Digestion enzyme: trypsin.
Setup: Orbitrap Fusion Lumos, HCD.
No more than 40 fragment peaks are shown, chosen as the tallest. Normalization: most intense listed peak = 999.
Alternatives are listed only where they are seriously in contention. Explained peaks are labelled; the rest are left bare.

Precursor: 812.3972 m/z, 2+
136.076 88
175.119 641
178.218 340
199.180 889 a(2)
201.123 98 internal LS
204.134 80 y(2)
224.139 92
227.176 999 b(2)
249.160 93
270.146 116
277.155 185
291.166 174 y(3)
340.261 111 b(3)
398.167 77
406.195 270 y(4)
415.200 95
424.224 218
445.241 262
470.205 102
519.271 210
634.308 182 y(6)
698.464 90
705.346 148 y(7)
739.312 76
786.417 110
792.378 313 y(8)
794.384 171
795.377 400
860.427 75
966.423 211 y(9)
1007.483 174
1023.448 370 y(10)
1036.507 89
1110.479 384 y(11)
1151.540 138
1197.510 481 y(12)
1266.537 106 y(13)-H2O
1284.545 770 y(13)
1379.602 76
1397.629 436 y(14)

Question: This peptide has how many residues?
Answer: 16 residues in total.

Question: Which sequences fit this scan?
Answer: ILLSSSGC[Propionamide]SADIDSGK (90%)

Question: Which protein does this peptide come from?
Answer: Volume-regulated anion channel subunit LRRC8B (LRRC8B, Q6P9F7), residues 188 to 203.